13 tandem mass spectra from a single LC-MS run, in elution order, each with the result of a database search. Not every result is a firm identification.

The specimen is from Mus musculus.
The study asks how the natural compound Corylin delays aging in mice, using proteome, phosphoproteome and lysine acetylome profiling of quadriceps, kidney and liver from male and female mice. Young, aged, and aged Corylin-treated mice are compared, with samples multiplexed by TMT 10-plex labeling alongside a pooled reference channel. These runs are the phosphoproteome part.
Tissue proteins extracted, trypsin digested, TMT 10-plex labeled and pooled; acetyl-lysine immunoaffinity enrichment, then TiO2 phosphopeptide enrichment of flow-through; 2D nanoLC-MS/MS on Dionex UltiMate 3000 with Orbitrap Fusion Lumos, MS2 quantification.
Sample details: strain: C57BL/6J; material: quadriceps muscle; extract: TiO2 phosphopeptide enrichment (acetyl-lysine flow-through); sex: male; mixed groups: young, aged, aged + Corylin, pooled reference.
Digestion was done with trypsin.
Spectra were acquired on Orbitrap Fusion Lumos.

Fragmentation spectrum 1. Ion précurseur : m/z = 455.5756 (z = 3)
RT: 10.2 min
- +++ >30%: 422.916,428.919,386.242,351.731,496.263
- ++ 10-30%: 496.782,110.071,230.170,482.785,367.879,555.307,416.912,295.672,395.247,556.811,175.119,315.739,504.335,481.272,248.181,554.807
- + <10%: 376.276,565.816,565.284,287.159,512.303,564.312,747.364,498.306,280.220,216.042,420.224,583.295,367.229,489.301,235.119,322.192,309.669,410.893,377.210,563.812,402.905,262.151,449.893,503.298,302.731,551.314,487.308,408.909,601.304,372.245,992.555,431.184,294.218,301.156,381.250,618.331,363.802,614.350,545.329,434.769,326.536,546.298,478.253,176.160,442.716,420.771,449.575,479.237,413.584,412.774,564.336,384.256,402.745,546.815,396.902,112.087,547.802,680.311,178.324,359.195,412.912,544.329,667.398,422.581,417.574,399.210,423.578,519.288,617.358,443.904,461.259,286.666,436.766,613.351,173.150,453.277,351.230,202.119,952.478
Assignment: [TMT6plex]-K[TMT6plex]DS[Phospho]PHSR [confident, 99%]
Peak identities: 175.119 -> y1, 262.151 -> y2, 399.210 -> y3, 496.263 -> y4, 294.218 -> b1^2, 351.731 -> b2^2, 478.253 -> y4-H2O, 479.237 -> y4-NH3, 565.284 -> y5-H3PO4, 680.311 -> y6-H3PO4, 386.242 -> b3-H3PO4^2, 434.769 -> b4-H3PO4^2, 503.298 -> b5-H3PO4^2, 546.815 -> b6-H3PO4^2, 422.916 -> precursor-H3PO4^3, 449.575 -> precursor-H2O^3, 110.071 -> H immonium, 112.087 -> R-NH3 immonium, 230.170 -> tag ion

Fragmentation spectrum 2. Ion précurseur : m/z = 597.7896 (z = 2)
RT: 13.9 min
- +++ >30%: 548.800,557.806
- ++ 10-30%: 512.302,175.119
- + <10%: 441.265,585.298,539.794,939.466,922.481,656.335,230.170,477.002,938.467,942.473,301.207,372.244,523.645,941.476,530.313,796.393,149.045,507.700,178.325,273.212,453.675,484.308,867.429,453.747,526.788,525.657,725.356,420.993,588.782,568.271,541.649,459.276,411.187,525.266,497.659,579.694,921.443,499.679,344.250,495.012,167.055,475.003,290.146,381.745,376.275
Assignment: [TMT6plex]-AAS[Phospho]APPTDR [confident, 99%]
Peak identities: 175.119 -> y1, 290.146 -> y2, 585.298 -> y5, 656.335 -> y6, 301.207 -> b1, 372.244 -> b2, 568.271 -> y5-NH3, 725.356 -> y7-H3PO4, 796.393 -> y8-H3PO4, 441.265 -> b3-H3PO4, 512.302 -> b4-H3PO4, 922.481 -> b8-H3PO4, 273.212 -> a1, 344.250 -> a2, 548.800 -> precursor-H3PO4^2, 588.782 -> precursor-H2O^2, 411.187 -> internal PPTD, 230.170 -> tag ion

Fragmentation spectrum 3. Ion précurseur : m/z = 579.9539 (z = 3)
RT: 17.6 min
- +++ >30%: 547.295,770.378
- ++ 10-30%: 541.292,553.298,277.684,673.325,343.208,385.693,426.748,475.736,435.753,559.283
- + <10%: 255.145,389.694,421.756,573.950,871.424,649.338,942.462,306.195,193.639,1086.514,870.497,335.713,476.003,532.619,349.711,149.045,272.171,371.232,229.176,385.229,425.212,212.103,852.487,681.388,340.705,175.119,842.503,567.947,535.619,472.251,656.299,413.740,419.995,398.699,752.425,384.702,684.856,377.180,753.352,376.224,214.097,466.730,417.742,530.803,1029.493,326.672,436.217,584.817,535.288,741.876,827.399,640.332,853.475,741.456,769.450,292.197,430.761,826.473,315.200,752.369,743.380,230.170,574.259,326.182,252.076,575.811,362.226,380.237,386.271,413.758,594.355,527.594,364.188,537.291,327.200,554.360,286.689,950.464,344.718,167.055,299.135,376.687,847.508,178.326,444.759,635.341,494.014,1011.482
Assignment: [TMT6plex]-RVS[Phospho]GSATPNSEAPR [confident, 99%]
Peak identities: 175.119 -> y1, 272.171 -> y2, 343.208 -> y3, 472.251 -> y4, 559.283 -> y5, 673.325 -> y6, 770.378 -> y7, 385.693 -> y7^2, 871.424 -> y8, 436.217 -> y8^2, 942.462 -> y9, 1029.493 -> y10, 1086.514 -> y11, 386.271 -> b1, 193.639 -> b1^2, 326.672 -> b3^2, 398.699 -> b5^2, 255.145 -> y2-NH3, 326.182 -> y3-NH3, 656.299 -> y6-NH3, 752.369 -> y7-H2O, 753.352 -> y7-NH3, 376.687 -> y7-H2O^2, 377.180 -> y7-NH3^2, 1011.482 -> y10-H2O, 554.360 -> b3-H3PO4, 277.684 -> b3-H3PO4^2, 306.195 -> b4-H3PO4^2, 349.711 -> b5-H3PO4^2, 389.694 -> b5-H2O^2, 769.450 -> b6-H3PO4, 385.229 -> b6-H3PO4^2, 425.212 -> b6-H2O^2, 870.497 -> b7-H3PO4, 950.464 -> b7-H2O, 435.753 -> b7-H3PO4^2, 475.736 -> b7-H2O^2, 584.817 -> b10-H3PO4^2, 649.338 -> b11-H3PO4^2, 684.856 -> b12-H3PO4^2, 547.295 -> precursor-H3PO4^3, 573.950 -> precursor-H2O^3, 212.103 -> internal PN, 299.135 -> internal PNS, 230.170 -> tag ion

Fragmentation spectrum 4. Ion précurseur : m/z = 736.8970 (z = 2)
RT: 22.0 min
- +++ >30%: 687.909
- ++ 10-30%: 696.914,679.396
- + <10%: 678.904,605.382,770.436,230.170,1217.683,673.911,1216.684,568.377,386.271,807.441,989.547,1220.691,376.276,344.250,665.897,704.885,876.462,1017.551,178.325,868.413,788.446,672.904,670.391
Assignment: [TMT6plex]-RLS[Phospho]SDQTK[TMT6plex] [fairly confident, 95%]
Peak identities: 376.276 -> y1, 605.382 -> y3, 807.441 -> y5, 386.271 -> b1, 868.413 -> b5, 876.462 -> y6-H3PO4, 989.547 -> y7-H3PO4, 568.377 -> b3-H3PO4, 770.436 -> b5-H3PO4, 687.909 -> precursor-H3PO4^2, 230.170 -> tag ion

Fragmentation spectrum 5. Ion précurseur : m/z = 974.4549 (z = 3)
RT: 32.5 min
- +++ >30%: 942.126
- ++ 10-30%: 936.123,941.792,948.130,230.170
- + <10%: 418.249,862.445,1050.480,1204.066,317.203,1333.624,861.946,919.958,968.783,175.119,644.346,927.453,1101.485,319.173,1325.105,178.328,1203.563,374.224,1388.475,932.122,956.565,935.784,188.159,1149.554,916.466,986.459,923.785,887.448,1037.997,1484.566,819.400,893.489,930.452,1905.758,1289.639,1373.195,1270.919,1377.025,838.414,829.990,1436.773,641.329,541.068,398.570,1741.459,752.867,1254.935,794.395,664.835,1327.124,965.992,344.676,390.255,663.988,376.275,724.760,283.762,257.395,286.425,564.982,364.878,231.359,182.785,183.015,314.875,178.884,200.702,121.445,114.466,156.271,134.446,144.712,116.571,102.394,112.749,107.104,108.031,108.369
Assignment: [TMT6plex]-STPESGES[Phospho]DK[TMT6plex]ESVGSSSLGNEGSR [tentative, 50%]; or [TMT6plex]-STPES[Phospho]GESDK[TMT6plex]ESVGSSSLGNEGSR [tentative, 40%]
Peak identities (first sequence): 175.119 -> y1, 319.173 -> y3, 819.400 -> y8, 1050.480 -> y11, 1149.554 -> y12, 861.946 -> y15^2, 317.203 -> b1, 418.249 -> b2, 644.346 -> b4, 1203.563 -> y22-H3PO4^2, 986.459 -> b8-H3PO4, 1101.485 -> b9-H3PO4, 794.395 -> b11-H3PO4^2, 887.448 -> b13-H3PO4^2, 390.255 -> a2, 941.792 -> precursor-H3PO4^3, 968.783 -> precursor-NH3^3, 230.170 -> tag ion, 862.445 -> y15^2 M+1, 1204.066 -> y22-H3PO4^2 M+1

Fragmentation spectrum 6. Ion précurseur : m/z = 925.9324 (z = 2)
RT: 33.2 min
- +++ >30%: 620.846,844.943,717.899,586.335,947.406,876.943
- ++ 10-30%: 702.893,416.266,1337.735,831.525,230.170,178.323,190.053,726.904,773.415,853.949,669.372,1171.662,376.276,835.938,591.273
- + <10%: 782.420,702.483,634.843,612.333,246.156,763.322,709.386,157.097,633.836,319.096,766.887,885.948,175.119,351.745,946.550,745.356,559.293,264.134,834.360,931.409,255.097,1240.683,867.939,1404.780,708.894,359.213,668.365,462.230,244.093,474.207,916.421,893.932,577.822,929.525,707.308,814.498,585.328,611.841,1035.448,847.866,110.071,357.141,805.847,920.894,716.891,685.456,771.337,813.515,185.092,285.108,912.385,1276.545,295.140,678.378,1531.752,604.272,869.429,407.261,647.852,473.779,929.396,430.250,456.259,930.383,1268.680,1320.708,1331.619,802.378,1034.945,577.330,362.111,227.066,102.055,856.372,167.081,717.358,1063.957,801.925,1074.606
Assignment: [Acetyl]-M[Oxidation]EPPS[Phospho]PQDEGLRK[TMT6plex] [confident, 99%]
Peak identities: 376.276 -> y1, 702.483 -> y4, 831.525 -> y5, 946.550 -> y6, 473.779 -> y6^2, 1074.606 -> y7, 1171.662 -> y8, 586.335 -> y8^2, 766.887 -> y11^2, 190.053 -> b1, 319.096 -> b2, 685.456 -> y4-NH3, 813.515 -> y5-H2O, 814.498 -> y5-NH3, 929.525 -> y6-NH3, 577.330 -> y8-H2O^2, 577.822 -> y8-NH3^2, 1240.683 -> y9-H3PO4, 620.846 -> y9-H3PO4^2, 1337.735 -> y10-H3PO4, 669.372 -> y10-H3PO4^2, 717.899 -> y11-H3PO4^2, 782.420 -> y12-H3PO4^2, 255.097 -> b2-CH4SO, 876.943 -> precursor-H3PO4^2, 893.932 -> precursor-CH4SO^2, 244.093 -> internal QD, 362.111 -> internal PPS[Phospho], 456.259 -> internal EGLR, 102.055 -> E immonium, 230.170 -> tag ion

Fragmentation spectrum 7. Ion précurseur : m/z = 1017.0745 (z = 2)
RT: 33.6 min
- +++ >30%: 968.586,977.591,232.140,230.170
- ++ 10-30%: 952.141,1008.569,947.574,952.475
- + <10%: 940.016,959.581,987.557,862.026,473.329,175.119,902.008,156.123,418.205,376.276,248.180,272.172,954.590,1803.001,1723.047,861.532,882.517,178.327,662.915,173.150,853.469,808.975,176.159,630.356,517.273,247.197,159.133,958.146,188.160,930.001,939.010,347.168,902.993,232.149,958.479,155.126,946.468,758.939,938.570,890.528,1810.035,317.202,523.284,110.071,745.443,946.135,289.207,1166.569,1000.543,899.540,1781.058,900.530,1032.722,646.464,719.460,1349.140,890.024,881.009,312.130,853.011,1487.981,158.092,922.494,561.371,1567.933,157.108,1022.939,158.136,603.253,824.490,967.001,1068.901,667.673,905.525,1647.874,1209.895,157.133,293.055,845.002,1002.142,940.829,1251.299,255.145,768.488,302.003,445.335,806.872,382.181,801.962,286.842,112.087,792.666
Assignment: [TMT6plex]-SK[TMT6plex]K[TMT6plex]Y[Phospho]EIVADGR [fairly confident, 95%]
Peak identities: 175.119 -> y1, 232.140 -> y2, 347.168 -> y3, 418.205 -> y4, 517.273 -> y5, 630.356 -> y6, 317.202 -> b1, 758.939 -> b6^2, 157.108 -> y1-H2O, 158.092 -> y1-NH3, 289.207 -> a1, 646.464 -> a2, 112.087 -> R-NH3 immonium, 230.170 -> tag ion

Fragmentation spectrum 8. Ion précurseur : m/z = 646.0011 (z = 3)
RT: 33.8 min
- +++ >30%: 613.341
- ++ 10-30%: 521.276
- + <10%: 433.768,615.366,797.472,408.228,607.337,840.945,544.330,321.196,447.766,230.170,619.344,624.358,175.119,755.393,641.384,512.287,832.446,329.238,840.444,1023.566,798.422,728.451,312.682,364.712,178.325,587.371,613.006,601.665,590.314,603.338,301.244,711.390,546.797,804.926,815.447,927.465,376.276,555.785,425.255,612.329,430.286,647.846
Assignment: [TMT6plex]-VTNAIS[Phospho]PESSPGVGRR [confident, 99%]
Peak identities: 175.119 -> y1, 641.384 -> y6, 321.196 -> y6^2, 364.712 -> y7^2, 815.447 -> y8, 408.228 -> y8^2, 521.276 -> y10^2, 329.238 -> b1, 430.286 -> b2, 544.330 -> b3, 615.366 -> b4, 728.451 -> b5, 624.358 -> y6-NH3, 312.682 -> y6-NH3^2, 711.390 -> y7-NH3, 798.422 -> y8-NH3, 927.465 -> y9-NH3, 555.785 -> y11-H3PO4^2, 612.329 -> y12-H3PO4^2, 647.846 -> y13-H3PO4^2, 755.393 -> y15-H3PO4^2, 797.472 -> b6-H3PO4, 1023.566 -> b8-H3PO4, 832.446 -> b15-H3PO4^2, 301.244 -> a1, 587.371 -> a4, 613.341 -> precursor-H3PO4^3, 230.170 -> tag ion

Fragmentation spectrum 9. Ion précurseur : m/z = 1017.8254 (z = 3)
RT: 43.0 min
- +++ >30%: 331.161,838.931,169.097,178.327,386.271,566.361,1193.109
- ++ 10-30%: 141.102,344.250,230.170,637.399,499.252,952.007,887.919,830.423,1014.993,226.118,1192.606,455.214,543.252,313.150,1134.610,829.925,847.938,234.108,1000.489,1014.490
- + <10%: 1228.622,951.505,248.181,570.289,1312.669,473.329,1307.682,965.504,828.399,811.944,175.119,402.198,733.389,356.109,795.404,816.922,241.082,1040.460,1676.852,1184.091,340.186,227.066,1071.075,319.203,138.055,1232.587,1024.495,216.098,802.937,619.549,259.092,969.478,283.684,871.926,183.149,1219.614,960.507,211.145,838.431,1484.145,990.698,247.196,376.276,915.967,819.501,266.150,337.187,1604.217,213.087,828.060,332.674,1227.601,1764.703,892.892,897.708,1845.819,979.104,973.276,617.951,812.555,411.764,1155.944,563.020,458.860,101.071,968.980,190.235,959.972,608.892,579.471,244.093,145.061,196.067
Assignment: [TMT6plex]-RPT[Phospho]APSTPDSSRPDPGVPLEDAPAPAGS [confident, 98%]
Peak identities: 234.108 -> y3, 331.161 -> y4, 402.198 -> y5, 499.252 -> y6, 570.289 -> y7, 1024.495 -> y11, 386.271 -> b1, 332.674 -> b3^2, 1232.587 -> b9, 887.919 -> b14^2, 1014.490 -> b17^2, 1184.091 -> b20^2, 145.061 -> y2-H2O, 216.098 -> y3-H2O, 313.150 -> y4-H2O, 566.361 -> b3-H3PO4, 283.684 -> b3-H3PO4^2, 637.399 -> b4-H3PO4, 319.203 -> b4-H3PO4^2, 1134.610 -> b9-H3PO4, 1676.852 -> b14-H3PO4, 838.931 -> b14-H3PO4^2, 915.967 -> b16-H3PO4^2, 965.504 -> b17-H3PO4^2, 1192.606 -> b21-H3PO4^2, 141.102 -> internal AP-CO, 169.097 -> internal AP, 183.149 -> internal PL-CO, 211.145 -> internal PL, 213.087 -> internal PD, 226.118 -> internal PAG, 266.150 -> internal PAP, 337.187 -> internal APAP, 340.186 -> internal PLE, 455.214 -> internal PLED, 543.252 -> internal PDSSR, 230.170 -> tag ion, 1014.993 -> b17^2 M+1, 1193.109 -> b21-H3PO4^2 M+1

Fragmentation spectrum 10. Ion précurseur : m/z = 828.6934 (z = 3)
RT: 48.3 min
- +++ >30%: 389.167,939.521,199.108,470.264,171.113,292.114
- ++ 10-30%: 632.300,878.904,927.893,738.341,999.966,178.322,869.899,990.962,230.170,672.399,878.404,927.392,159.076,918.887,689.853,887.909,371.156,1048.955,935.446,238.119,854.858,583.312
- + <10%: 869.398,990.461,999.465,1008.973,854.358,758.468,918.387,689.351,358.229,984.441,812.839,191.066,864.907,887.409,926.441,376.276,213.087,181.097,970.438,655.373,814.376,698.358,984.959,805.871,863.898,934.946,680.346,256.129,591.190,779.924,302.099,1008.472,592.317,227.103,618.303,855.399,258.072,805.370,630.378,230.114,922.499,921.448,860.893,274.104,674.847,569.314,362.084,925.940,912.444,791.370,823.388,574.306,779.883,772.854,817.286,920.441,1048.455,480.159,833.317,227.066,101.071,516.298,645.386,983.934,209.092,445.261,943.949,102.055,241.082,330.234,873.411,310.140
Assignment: [TMT6plex]-QSARPST[Phospho]PEPDC[Methylthio]TQLEPTGD [leaning, 70%]; or [TMT6plex]-QSARPS[Phospho]TPEPDC[Methylthio]TQLEPTGD [doubtful, 30%]
Peak identities (first sequence): 191.066 -> y2, 292.114 -> y3, 389.167 -> y4, 358.229 -> b1, 445.261 -> b2, 516.298 -> b3, 672.399 -> b4, 632.300 -> b9^2, 738.341 -> b11^2, 812.839 -> b12^2, 927.392 -> b14^2, 983.934 -> b15^2, 1048.455 -> b16^2, 274.104 -> y3-H2O, 371.156 -> y4-H2O, 655.373 -> b4-NH3, 939.521 -> b7-H3PO4, 470.264 -> b7-H3PO4^2, 583.312 -> b9-H3PO4^2, 689.351 -> b11-H3PO4^2, 814.376 -> b13-H3PO4^2, 854.358 -> b13-H2O^2, 878.404 -> b14-H3PO4^2, 918.387 -> b14-H2O^2, 918.887 -> b14-NH3^2, 934.946 -> b15-H3PO4^2, 999.465 -> b16-H3PO4^2, 330.234 -> a1, 159.076 -> internal SA, 171.113 -> internal PT-CO, 181.097 -> internal PT-H2O, 199.108 -> internal PT, 209.092 -> internal PE-H2O, 213.087 -> internal PD, 227.103 -> internal PE, 230.114 -> internal TQ, 238.119 -> internal PTG-H2O, 256.129 -> internal PTG, 362.084 -> internal PDC[Methylthio], 591.190 -> internal PDC[Methylthio]TQ, 101.071 -> Q immonium, 102.055 -> E immonium, 230.170 -> tag ion, 689.853 -> b11-H3PO4^2 M+1, 854.858 -> b13-H2O^2 M+1, 878.904 -> b14-H3PO4^2 M+1, 927.893 -> b14^2 M+1, 935.446 -> b15-H3PO4^2 M+1, 984.441 -> b15^2 M+1, 999.966 -> b16-H3PO4^2 M+1

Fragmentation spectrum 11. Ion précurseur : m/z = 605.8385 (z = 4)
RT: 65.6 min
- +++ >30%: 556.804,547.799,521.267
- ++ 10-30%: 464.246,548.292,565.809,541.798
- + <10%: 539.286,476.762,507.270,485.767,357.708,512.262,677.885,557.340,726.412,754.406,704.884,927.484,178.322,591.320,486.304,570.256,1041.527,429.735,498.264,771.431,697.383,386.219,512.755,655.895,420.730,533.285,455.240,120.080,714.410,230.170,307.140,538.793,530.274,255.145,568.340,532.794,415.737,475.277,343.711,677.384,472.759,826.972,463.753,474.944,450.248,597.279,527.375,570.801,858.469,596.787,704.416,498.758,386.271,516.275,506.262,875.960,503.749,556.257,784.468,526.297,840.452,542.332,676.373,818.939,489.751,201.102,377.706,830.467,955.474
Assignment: [TMT6plex]-AK[TMT6plex]S[Phospho]DLQLGGVENLATLPR [fairly confident, 90%]
Peak identities: 486.304 -> y4, 557.340 -> y5, 784.468 -> y7, 591.320 -> b6^2, 676.373 -> b8^2, 704.884 -> b9^2, 818.939 -> b11^2, 875.960 -> b12^2, 255.145 -> y2-NH3, 526.297 -> y10-H2O^2, 542.332 -> b6-H3PO4^2, 655.895 -> b9-H3PO4^2, 826.972 -> b12-H3PO4^2, 230.170 -> tag ion

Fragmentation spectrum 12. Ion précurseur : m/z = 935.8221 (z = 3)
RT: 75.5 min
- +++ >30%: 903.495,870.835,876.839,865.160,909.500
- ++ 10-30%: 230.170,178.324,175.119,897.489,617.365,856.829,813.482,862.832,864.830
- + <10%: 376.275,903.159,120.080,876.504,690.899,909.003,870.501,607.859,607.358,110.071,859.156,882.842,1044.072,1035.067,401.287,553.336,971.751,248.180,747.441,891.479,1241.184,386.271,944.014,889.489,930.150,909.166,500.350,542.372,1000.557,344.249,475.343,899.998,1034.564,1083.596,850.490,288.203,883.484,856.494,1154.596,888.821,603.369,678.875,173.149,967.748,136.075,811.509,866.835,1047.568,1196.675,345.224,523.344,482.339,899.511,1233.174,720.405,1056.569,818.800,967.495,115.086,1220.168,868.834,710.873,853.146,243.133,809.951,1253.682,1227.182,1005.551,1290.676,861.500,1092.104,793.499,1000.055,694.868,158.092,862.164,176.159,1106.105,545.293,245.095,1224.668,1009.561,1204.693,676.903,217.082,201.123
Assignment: [TMT6plex]-RRS[Phospho]LS[Phospho]PTYIELMRPVSELIR [tentative, 50%]; or [TMT6plex]-RRS[Phospho]LSPT[Phospho]YIELMRPVSELIR [doubtful, 30%]; or [TMT6plex]-RRSLS[Phospho]PT[Phospho]YIELMRPVSELIR [doubtful, 5%]
Peak identities (first sequence): 175.119 -> y1, 288.203 -> y2, 401.287 -> y3, 617.365 -> y5, 813.482 -> y7, 607.358 -> y10^2, 809.951 -> y13^2, 909.003 -> y15^2, 386.271 -> b1, 542.372 -> b2, 158.092 -> y1-NH3, 1083.596 -> y9-NH3, 1196.675 -> y10-NH3, 899.998 -> y15-H2O^2, 1000.055 -> y17-H3PO4^2, 891.479 -> b5-H3PO4, 545.293 -> b7-H3PO4^2, 903.159 -> precursor-H3PO4^3, 930.150 -> precursor-NH3^3, 136.075 -> Y immonium, 230.170 -> tag ion, 607.859 -> y10^2 M+1, 1000.557 -> y17-H3PO4^2 M+1

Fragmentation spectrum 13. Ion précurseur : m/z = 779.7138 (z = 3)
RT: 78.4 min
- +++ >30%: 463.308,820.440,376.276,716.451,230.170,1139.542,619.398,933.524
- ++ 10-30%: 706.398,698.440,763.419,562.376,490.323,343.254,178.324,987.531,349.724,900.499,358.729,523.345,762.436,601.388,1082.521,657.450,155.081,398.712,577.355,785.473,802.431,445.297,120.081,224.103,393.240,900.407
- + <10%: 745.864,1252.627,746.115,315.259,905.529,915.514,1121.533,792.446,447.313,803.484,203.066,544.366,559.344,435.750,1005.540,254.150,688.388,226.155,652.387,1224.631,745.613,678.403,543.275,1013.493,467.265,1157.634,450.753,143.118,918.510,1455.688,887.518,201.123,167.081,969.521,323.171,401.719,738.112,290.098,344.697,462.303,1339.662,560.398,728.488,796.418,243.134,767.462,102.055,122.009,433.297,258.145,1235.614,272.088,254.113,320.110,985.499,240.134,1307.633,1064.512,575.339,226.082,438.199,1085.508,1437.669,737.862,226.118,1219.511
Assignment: [TMT6plex]-IFSENIC[Methylthio]GLSDS[Phospho]PGVSK[TMT6plex] [fairly confident, 95%]
Peak identities: 376.276 -> y1, 463.308 -> y2, 562.376 -> y3, 619.398 -> y4, 716.451 -> y5, 358.729 -> y5^2, 1085.508 -> y8, 343.254 -> b1, 490.323 -> b2, 577.355 -> b3, 706.398 -> b4, 820.440 -> b5, 933.524 -> b6, 1082.521 -> b7, 1139.542 -> b8, 1252.627 -> b9, 1339.662 -> b10, 445.297 -> y2-H2O, 544.366 -> y3-H2O, 601.388 -> y4-H2O, 698.440 -> y5-H2O, 349.724 -> y5-H2O^2, 785.473 -> y6-H3PO4, 393.240 -> y6-H3PO4^2, 900.499 -> y7-H3PO4, 450.753 -> y7-H3PO4^2, 987.531 -> y8-H3PO4, 1157.634 -> y10-H3PO4, 559.344 -> b3-H2O, 688.388 -> b4-H2O, 802.431 -> b5-H2O, 915.514 -> b6-H2O, 1064.512 -> b7-H2O, 1121.533 -> b8-H2O, 1437.669 -> b11-NH3, 315.259 -> a1, 678.403 -> a4, 792.446 -> a5, 905.529 -> a6, 1224.631 -> a9, 155.081 -> internal PG, 201.123 -> internal LS, 203.066 -> internal SD, 240.134 -> internal GLS-H2O, 254.150 -> internal PGV, 258.145 -> internal GLS, 320.110 -> internal IC[Methylthio]G, 102.055 -> E immonium, 120.081 -> F immonium, 230.170 -> tag ion